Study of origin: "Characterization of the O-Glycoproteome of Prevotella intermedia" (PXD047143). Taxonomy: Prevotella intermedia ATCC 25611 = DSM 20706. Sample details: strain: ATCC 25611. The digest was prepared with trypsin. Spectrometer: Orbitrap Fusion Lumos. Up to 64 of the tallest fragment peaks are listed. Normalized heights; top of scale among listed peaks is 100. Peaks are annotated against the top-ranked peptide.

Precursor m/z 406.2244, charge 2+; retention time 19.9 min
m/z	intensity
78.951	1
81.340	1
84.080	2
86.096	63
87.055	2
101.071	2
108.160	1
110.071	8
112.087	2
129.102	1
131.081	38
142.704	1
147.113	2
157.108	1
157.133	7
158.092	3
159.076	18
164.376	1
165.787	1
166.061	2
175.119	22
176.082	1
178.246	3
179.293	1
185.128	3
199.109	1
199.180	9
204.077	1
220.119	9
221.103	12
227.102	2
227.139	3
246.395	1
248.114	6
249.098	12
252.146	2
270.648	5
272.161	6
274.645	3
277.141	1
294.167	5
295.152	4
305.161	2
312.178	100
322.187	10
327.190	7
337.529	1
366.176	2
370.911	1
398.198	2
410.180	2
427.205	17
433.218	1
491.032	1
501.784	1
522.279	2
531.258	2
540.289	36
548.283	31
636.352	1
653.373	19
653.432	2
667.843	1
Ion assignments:
86.10	immonium L/I
110.07	immonium H
112.09	immonium R-NH3
131.08	a2
157.11	y1-H2O
157.13	AI-CO internal
158.09	y1-NH3
159.08	b2
175.12	y1
185.13	AI internal
270.65	y4++
272.16	b3
294.17	y2-H2O
295.15	y2-NH3
312.18	y2
327.19	y5++
366.18	IDH internal
410.18	y3-NH3
427.21	y3
522.28	y4-H2O
540.29	y4
636.35	y5-NH3
653.37	y5
Sequence: SAIIDHR
Posterior probability: 98%
Alternative assignments: none
Chemical formula: C34H58N12O11 | Monoisotopic mass: 810.4348 Da | Mass error: -0.7 ppm | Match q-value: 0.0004 | Protein match: Glutamine--fructose-6-phosphate aminotransferase [isomerizing] (glmS, A0A1P8JKJ2) | Neutral mass: 810.434 Da | Specificity: one end was not made by the enzyme | Stretches of unproven order: S1-A2